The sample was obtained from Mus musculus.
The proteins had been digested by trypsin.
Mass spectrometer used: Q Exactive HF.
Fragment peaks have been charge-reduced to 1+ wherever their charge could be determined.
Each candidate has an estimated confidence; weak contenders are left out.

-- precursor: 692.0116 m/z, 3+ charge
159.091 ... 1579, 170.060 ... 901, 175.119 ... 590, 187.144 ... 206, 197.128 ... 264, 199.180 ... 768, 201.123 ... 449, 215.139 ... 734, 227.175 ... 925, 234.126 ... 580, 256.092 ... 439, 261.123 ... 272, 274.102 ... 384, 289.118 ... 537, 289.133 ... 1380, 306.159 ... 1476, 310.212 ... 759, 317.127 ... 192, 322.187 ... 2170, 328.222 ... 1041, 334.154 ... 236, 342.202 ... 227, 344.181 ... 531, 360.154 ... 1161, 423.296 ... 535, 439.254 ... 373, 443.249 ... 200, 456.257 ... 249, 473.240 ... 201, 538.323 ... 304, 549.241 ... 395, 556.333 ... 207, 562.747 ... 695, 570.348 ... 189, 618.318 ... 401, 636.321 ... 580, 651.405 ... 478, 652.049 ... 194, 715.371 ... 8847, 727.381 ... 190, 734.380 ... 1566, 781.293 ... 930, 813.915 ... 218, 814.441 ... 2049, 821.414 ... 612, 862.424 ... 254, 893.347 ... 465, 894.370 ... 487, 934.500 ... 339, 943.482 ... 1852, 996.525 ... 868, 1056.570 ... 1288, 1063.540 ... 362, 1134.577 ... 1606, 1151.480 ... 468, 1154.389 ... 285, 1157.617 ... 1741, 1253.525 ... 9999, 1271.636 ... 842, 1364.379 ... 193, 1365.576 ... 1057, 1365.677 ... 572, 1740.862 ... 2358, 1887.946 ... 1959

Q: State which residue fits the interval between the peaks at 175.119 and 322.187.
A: A difference of 147.068 is observed; it matches phenylalanine (F), residue mass 147.068.

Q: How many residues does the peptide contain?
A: Residue count: 18.

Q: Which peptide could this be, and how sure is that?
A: WFNGQAVHAELSPVTDFR
How sure: 99%

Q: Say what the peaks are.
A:
imm. W: 159.091
y1: 175.119
y4-17^2+: 261.123
a2: 306.159
y2: 322.187
b2: 334.154
y11^2+: 636.321
y6: 734.380
y15^2+: 813.915
y7: 821.414
y16-17^2+: 862.424
y8: 934.500
y9: 1063.540
y10: 1134.577
y11: 1271.636
y16: 1740.862
y17: 1887.946